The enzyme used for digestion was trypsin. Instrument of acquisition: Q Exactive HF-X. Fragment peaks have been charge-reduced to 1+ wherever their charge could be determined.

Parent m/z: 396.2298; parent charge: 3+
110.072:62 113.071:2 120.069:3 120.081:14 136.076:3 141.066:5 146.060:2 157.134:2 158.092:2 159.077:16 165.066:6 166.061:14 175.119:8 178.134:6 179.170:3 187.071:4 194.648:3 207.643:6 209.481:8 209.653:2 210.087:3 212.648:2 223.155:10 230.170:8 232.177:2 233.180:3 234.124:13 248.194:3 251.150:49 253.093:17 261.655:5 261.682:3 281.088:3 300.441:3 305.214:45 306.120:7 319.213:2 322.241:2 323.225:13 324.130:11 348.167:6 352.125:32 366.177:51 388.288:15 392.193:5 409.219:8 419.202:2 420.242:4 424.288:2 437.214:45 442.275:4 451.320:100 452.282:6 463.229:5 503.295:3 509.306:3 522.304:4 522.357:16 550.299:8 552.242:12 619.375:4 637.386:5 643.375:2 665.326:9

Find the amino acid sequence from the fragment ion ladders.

Precursor: m/z 396.2298; charge: 3+; neutral mass: 1185.668 Da.

From the C-terminus, the y series, with water plus one proton (19.018) as its origin:
y1 451.320: +432.302 = K(+304.21)
y2 522.357: +71.037 = A
y3 637.386: +115.029 = D
The whole peptide (MH+) lies 549.29 above the last y ion, matching a gap, left open

b ladder (N-terminus first), start = proton (1.007):
b2 251.150: +250.143 = possibly H + L/I (order not shown)
b3 366.177: +115.027 = D
b4 437.214: +71.037 = A
b5 550.299: +113.085 = L/I
b6 665.326: +115.027 = D
Final b -> MH+ less water: 503.34 = possibly A + K(+304.21) (order not shown)

These singly charged ions give only part of the sequence: <gap 250.143>DALDAK[TMTpro]. L stands for leucine or isoleucine, which have the same mass.

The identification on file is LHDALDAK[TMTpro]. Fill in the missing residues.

LH accounts for the 250.143 gap (calc. 250.143).
Whole peptide: calculated 1185.668 Da, measured 1185.668.

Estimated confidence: very high, 99%
Matched peaks: 451.320 (y1) | 522.357 (y2) | 261.682 (y2²⁺) | 637.386 (y3) | 251.150 (b2) | 366.177 (b3) | 437.214 (b4) | 550.299 (b5) | 665.326 (b6) | 619.375 (y3-H2O) | 348.167 (b3-H2O) | 419.202 (b4-H2O) | 223.155 (a2) | 409.219 (a4) | 522.304 (a5) | 159.077 (int DA-CO) | 187.071 (int DA) | 253.093 (int HD) | 324.130 (int HDA) | 110.072 (H immonium) | 305.214 (intact tag)